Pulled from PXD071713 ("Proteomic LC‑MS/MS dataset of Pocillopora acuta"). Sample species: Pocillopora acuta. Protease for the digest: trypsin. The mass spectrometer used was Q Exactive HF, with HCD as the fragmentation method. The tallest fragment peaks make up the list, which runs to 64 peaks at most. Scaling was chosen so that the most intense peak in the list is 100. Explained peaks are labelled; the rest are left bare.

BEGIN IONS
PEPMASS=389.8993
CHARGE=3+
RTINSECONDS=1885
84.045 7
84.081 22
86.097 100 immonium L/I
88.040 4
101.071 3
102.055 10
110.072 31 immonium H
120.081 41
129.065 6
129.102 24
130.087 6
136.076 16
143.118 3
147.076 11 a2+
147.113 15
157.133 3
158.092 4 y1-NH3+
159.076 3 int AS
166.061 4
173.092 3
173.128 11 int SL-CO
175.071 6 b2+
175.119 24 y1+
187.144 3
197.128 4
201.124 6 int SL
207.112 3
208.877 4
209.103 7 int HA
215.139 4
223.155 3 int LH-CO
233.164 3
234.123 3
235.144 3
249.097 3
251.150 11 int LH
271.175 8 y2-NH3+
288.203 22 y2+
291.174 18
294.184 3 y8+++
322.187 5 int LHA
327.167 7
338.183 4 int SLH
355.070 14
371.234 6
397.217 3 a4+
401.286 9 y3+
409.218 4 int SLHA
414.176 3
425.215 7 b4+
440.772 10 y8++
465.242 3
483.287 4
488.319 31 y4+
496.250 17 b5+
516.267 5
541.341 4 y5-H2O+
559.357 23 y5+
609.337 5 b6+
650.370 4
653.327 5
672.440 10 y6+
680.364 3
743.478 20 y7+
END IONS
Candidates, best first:
1. SSLHAIASILR (0.99)
Calculated mass: 1166.6772 Da | Share of listed intensity explained: 60% | Bonds covered: 9 of 10 | Observed mass: 1166.676 Da | Residues whose order the peaks leave open: none